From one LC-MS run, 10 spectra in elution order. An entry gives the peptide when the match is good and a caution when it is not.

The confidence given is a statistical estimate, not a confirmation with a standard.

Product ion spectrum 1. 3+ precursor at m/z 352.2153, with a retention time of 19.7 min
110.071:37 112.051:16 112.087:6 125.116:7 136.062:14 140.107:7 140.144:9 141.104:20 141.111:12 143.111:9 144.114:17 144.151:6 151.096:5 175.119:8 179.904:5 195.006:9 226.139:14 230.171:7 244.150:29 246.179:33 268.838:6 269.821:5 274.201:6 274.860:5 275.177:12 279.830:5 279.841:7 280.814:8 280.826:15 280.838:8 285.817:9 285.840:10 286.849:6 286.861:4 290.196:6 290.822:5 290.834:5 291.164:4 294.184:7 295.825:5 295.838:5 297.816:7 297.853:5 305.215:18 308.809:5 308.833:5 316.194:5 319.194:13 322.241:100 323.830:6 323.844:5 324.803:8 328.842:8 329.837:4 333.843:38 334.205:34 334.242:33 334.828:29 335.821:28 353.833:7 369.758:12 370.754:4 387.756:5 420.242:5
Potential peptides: none found

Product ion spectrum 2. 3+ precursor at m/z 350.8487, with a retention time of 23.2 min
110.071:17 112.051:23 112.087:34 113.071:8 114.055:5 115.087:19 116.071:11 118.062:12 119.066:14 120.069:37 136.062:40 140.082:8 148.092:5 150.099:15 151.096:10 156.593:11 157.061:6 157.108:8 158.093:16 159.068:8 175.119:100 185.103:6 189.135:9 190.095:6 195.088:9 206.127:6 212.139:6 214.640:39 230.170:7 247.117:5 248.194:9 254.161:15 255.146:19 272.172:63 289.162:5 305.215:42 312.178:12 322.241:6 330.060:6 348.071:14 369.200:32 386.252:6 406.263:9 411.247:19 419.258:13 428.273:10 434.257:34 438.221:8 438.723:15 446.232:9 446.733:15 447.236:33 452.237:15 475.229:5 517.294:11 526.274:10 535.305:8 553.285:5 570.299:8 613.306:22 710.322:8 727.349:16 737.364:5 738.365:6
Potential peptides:
* [TMTpro]-EGGAC[Carbamidomethyl]PR (confidence 35%)
Peaks accounted for: 112.087 -> Imm-R-NH3 | 157.108 -> y1-H2O+ | 158.093 -> y1-NH3+ | 175.119 -> y1+ | 254.161 -> y2-H2O+ | 255.146 -> y2-NH3+ | 272.172 -> y2+ | 305.215 -> cleaved tag | 406.263 -> a1+ | 434.257 -> b1+

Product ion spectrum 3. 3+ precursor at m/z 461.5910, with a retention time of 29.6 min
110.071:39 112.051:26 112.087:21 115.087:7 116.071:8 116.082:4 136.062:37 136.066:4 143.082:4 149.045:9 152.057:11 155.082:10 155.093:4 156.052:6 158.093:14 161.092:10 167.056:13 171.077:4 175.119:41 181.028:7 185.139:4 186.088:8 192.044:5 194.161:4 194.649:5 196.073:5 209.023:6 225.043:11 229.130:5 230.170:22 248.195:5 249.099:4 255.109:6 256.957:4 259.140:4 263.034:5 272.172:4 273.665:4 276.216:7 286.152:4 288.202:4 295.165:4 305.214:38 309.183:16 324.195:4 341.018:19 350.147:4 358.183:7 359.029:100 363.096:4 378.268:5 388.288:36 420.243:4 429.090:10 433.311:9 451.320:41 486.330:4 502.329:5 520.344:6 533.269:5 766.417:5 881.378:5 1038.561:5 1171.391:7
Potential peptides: unidentified

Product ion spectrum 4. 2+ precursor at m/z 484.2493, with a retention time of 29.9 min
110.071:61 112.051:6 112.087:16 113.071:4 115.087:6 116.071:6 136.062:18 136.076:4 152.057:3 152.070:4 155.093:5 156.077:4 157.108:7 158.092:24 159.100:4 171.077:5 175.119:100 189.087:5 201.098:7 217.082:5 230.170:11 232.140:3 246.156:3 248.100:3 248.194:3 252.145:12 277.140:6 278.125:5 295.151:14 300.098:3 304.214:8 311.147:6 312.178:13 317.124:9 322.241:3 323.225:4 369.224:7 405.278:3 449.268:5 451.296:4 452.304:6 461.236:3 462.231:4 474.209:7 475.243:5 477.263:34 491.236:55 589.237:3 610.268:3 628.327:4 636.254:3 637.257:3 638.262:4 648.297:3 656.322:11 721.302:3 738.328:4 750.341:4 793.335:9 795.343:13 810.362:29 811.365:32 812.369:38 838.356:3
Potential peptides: no confident match

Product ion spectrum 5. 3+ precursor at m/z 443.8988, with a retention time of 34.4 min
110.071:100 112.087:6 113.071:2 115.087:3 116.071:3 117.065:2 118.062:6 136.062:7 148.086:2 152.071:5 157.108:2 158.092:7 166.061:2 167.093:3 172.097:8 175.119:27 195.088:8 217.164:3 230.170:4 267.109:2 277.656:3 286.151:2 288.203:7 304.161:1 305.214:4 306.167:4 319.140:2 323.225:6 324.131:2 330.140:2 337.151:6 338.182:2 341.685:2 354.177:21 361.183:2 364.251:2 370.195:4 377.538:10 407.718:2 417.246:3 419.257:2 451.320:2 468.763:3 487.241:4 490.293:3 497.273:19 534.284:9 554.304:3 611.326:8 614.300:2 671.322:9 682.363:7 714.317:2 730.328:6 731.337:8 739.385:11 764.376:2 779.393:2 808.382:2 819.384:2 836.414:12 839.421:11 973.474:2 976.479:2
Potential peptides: no confident match

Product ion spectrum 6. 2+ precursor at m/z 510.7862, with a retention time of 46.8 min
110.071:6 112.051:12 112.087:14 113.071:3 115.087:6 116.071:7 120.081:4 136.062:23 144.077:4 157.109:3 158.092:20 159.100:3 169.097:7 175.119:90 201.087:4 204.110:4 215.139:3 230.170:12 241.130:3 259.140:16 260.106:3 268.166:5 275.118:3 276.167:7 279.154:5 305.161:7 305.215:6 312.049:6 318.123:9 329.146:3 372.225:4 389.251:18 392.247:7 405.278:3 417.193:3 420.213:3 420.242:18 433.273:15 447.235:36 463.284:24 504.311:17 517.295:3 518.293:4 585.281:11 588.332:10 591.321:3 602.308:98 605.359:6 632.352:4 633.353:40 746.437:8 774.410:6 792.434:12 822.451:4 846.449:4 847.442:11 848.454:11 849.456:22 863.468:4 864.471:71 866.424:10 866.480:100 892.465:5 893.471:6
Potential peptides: none found

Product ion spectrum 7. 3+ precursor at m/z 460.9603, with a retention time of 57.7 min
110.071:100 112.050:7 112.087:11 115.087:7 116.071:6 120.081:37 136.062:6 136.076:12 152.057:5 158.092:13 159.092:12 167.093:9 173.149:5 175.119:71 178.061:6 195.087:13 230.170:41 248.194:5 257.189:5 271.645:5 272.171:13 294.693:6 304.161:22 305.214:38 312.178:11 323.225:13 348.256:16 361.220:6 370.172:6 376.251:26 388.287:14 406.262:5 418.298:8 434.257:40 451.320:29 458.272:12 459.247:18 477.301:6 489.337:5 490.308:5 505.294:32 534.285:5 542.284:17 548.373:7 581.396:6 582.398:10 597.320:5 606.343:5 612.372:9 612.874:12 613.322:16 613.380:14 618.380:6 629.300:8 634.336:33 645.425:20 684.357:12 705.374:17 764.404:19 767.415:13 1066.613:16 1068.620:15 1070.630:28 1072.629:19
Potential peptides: none found

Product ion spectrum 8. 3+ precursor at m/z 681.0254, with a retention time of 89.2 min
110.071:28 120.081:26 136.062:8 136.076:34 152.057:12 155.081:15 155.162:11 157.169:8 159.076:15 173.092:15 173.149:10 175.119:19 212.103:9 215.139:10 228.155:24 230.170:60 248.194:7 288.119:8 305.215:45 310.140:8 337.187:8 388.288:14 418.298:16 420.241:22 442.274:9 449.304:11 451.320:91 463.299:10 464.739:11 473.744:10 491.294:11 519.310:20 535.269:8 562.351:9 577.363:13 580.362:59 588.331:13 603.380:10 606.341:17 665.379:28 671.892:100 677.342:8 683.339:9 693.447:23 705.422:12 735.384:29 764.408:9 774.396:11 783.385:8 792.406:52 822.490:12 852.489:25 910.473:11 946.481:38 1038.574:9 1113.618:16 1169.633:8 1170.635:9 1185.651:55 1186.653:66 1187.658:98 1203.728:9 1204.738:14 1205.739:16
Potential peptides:
* [TMTpro]-EYEGYEVESSLK[TMTpro] (confidence 30%)
Peaks accounted for: 136.076 -> Imm-Y | 305.215 -> cleaved tag | 451.320 -> y1+ | 783.385 -> b4+

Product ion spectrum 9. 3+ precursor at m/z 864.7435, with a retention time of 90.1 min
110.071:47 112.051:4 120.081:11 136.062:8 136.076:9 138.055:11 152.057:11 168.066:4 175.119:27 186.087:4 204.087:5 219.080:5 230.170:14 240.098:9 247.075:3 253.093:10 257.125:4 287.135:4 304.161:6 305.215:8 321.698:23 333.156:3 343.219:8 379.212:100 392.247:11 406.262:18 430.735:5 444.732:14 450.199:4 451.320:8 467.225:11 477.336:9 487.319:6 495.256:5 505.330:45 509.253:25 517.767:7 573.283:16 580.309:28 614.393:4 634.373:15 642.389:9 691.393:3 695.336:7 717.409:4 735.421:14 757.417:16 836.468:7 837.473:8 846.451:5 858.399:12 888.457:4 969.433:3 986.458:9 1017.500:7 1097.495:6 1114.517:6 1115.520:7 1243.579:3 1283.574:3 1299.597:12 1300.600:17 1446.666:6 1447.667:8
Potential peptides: unassigned

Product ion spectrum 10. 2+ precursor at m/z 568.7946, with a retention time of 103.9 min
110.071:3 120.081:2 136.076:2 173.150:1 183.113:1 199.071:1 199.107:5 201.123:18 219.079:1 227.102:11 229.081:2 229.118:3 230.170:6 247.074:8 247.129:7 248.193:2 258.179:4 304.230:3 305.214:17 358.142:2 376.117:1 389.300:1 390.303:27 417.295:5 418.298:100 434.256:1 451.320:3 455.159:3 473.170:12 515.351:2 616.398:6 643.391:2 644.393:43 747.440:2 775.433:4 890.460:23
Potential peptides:
* [TMTpro]-LPEMDID (confidence 60%)
Peaks accounted for: 199.107 -> int PE-CO | 219.079 -> int MD-CO | 227.102 -> int PE | 229.118 -> y2-H2O+ | 247.074 -> int MD | 247.129 -> y2+ | 305.214 -> cleaved tag | 358.142 -> int PEM | 376.117 -> int EMD | 390.303 -> a1+ | 418.298 -> b1+ | 473.170 -> int PEMD | 515.351 -> b2+ | 616.398 -> a3+ | 644.393 -> b3+ | 747.440 -> a4+ | 775.433 -> b4+ | 890.460 -> b5+

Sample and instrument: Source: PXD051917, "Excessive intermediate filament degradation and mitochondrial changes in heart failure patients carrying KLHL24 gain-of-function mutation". Derived from Homo sapiens. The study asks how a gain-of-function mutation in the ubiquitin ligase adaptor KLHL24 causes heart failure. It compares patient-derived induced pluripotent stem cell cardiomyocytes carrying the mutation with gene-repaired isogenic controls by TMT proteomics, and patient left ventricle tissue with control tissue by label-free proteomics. Digest: trypsin. The mass spectrometer used was Orbitrap Exploris 480, with HCD as the fragmentation method.